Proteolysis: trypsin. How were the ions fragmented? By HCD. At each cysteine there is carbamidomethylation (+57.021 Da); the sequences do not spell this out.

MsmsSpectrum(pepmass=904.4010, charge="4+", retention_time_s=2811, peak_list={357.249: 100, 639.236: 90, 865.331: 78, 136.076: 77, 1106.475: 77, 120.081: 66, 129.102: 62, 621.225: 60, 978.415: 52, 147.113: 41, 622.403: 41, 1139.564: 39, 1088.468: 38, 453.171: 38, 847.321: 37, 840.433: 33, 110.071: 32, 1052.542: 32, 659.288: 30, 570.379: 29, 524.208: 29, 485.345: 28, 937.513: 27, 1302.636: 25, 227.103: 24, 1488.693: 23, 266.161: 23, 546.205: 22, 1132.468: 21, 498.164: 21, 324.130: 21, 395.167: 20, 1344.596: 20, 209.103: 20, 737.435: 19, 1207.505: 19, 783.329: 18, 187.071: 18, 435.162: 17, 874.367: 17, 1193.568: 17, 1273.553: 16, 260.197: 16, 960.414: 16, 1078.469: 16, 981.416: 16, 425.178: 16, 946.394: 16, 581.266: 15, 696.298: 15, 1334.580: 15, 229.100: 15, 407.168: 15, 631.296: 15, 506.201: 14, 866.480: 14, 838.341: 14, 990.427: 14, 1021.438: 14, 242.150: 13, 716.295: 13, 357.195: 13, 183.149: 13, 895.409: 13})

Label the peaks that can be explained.
110.071,Imm-H
120.081,Imm-F
129.102,y1-H2O
136.076,Imm-Y
147.113,y1
187.071,internal DA
209.103,internal AH
227.103,internal PE
229.100,internal PM
242.150,internal IQ
260.197,y2
266.161,internal HK
324.130,internal DAH
357.195,internal PMK
357.249,y3
395.167,internal DAHA
425.178,a4
435.162,b4-H2O
453.171,b4
485.345,y4
506.201,b5-H2O
524.208,b5
621.225,b6-H2O
622.403,y5
639.236,b6
716.295,internal PMKEDD
737.435,y6
847.321,b8-H2O
865.331,b8
866.480,y7
937.513,y8
960.414,b9-H2O
978.415,b9
981.416,b18-H2O++
990.427,b18++
1052.542,y9
1088.468,b10-H2O
1106.475,b10
1139.564,y10
1302.636,y11
1334.580,b12
1488.693,y13

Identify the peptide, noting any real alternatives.
- EDAHADPEIQPMKEDDGTFGEYSDAEDHKPLK (99%)

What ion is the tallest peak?
The peak at m/z 357.249 is the ion y3, which here means the last 3 residues (PLK), charge 1+.

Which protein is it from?
Neuronal cell adhesion molecule (NRCAM, Q92823), residues 1204 to 1235.